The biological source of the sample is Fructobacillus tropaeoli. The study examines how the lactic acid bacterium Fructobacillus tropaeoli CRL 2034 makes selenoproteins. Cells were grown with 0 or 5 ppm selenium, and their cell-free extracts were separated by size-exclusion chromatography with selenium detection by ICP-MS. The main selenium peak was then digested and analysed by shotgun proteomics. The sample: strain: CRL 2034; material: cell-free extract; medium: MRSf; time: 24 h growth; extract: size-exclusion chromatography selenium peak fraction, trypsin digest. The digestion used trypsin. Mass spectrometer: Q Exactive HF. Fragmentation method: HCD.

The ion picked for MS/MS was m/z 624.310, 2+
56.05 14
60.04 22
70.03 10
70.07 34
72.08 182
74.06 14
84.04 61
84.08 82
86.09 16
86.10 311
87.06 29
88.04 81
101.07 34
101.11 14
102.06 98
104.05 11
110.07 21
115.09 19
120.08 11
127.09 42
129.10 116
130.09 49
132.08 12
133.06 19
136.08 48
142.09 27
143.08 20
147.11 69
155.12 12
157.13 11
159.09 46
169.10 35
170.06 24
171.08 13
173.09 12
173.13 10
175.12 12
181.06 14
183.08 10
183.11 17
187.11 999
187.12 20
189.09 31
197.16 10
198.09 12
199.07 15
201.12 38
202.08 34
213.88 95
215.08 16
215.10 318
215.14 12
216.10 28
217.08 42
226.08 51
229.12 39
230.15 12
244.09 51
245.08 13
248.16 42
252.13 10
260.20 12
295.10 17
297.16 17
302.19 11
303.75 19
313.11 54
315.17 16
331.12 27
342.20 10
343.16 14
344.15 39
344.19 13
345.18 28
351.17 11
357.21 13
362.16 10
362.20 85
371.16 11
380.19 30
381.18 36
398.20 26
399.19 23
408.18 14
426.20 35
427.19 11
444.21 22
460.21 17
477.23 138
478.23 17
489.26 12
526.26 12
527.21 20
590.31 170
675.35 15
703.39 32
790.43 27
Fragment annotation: [(147.11, "y1"), (248.16, "y2"), (362.20, "y3"), (477.23, "y4"), (590.31, "y5"), (703.39, "y6"), (790.43, "y7"), (215.10, "b2"), (344.15, "b3"), (129.10, "y1-H2O"), (130.09, "y1-NH3"), (230.15, "y2-H2O"), (344.19, "y3-H2O"), (345.18, "y3-NH3"), (460.21, "y4-NH3"), (527.21, "b5-H2O"), (88.04, "a1"), (187.11, "a2"), (173.13, "SI-CO internal"), (183.11, "SI-H2O internal"), (198.09, "NT-H2O internal"), (201.12, "SI internal"), (202.08, "NS internal"), (216.10, "NT internal"), (226.08, "EN-H2O internal"), (229.12, "VE internal"), (244.09, "EN internal"), (297.16, "NSI-H2O internal"), (313.11, "ENS-H2O internal"), (315.17, "NSI internal"), (331.12, "ENS internal"), (342.20, "ILD internal"), (343.16, "VEN internal"), (444.21, "ENSI internal"), (60.04, "Imm-S"), (72.08, "Imm-V"), (74.06, "Imm-T"), (84.04, "Imm-E-H2O"), (84.08, "Imm-K-NH3"), (86.10, "Imm-L/I"), (87.06, "Imm-N"), (101.11, "Imm-K"), (102.06, "Imm-E")]
First choice: DVENSILDNTK (near certain)
Mods: none
Formula: C51H86N14O22
Calculated monoisotopic mass: 1246.6041 Da
Share of listed intensity explained: 76%
Bond coverage: 9 of 10
Precursor neutral mass: 1246.605 Da
Residues whose order the peaks leave open: D1-V2